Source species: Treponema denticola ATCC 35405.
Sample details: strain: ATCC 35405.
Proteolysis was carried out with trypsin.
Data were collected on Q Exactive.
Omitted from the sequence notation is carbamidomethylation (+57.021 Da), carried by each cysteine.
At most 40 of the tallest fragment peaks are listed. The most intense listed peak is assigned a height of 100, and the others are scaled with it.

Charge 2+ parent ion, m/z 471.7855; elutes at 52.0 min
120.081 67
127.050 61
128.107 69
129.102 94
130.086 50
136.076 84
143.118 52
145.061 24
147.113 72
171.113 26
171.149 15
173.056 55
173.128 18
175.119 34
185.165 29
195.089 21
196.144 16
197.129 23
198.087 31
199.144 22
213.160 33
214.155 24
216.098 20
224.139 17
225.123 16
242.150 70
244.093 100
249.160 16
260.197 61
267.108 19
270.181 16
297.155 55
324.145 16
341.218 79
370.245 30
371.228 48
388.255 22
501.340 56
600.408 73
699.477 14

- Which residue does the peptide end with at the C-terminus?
  Lysine [K].

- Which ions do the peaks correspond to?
  y1-H2O	129.102
y1-NH3	130.086
a2	145.061
y1	147.113
b2	173.056
a3	216.098
b3	244.093
y2	260.197
internal AVV	270.181
internal VLQ	341.218
y3-H2O	370.245
y3-NH3	371.228
y3	388.255
y4	501.340
y5	600.408
y6	699.477

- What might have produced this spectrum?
  GDAVVLQIK
Estimated confidence: very strong
Runners-up: none in contention